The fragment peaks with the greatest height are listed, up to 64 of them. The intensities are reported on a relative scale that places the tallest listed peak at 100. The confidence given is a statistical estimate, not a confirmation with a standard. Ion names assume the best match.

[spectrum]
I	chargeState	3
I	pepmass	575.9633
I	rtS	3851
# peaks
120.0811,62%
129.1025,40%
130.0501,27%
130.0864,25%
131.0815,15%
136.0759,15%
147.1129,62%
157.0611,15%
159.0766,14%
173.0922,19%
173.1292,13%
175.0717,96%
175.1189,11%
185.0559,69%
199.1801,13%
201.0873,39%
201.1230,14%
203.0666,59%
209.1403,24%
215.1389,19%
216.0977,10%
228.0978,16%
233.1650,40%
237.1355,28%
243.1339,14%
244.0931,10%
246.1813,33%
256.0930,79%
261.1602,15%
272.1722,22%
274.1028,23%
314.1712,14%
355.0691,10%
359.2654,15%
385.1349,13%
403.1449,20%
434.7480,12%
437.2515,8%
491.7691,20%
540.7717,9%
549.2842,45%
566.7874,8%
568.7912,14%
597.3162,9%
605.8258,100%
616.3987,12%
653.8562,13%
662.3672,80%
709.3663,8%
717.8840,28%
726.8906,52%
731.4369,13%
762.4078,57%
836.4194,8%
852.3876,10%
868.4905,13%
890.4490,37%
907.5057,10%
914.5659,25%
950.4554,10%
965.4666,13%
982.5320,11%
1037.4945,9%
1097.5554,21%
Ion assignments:
147.1129 y1 +K
246.1813 y2 +V
359.2654 y3 +L
616.3987 y6 +GTV
731.4369 y7 +D
868.4905 y8 +H
434.7480 y8++
982.5320 y9 +N
491.7691 y9++
1097.5554 y10 +D
549.2842 y10++
605.8258 y11++ +I
662.3672 y12++ +I
726.8906 y13++ +E
762.4078 y14++ +A
203.0666 b2 +DS
274.1028 b3 +A
403.1449 b4 +E
129.1025 y1-H2O
130.0864 y1-NH3
540.7717 y10-NH3++
597.3162 y11-NH3++
653.8562 y12-NH3++
717.8840 y13-H2O++
185.0559 b2-H2O
256.0930 b3-H2O
385.1349 b4-H2O
175.0717 a2
131.0815 internal-SA-CO
159.0766 internal-SA
173.0922 internal-AE-CO
173.1292 internal-TV-CO
201.0873 internal-AE
201.1230 internal-TV
215.1389 internal-EI-CO
243.1339 internal-EI
314.1712 internal-AEI
Peptide call: DSAEIIDNHDGTVLVK - secure
Modifications: none; Calculated monoisotopic mass: 1724.8581 Da; Matched intensity: 71%; Bonds covered: 12 of 15; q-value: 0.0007; Protein: Fln-1 (WBGene00111046, A0A2A6C239); Taxon: Pristionchus pacificus; Observed mass: 1724.868 Da; Order not shown by the fragments: D1-S2, G11-V13

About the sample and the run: Species in the dataset: Caenorhabditis briggsae and Pristionchus pacificus. Gravid adult lysate immunoprecipitation; short SDS-PAGE run, in-gel trypsin digestion, StageTip desalting; nano-LC C18 94 min gradient on Q Exactive Plus, top 10 data-dependent acquisition, label-free quantification with MaxQuant. Conditions of this sample: material: whole animals (gravid adults); genotype: wild type; treatment: IgG control (rabbit IgG); time: adult; extract: immunoprecipitation. Protease for the digest: trypsin. Mass spectrometer: Q Exactive Plus. Fragmentation method: HCD.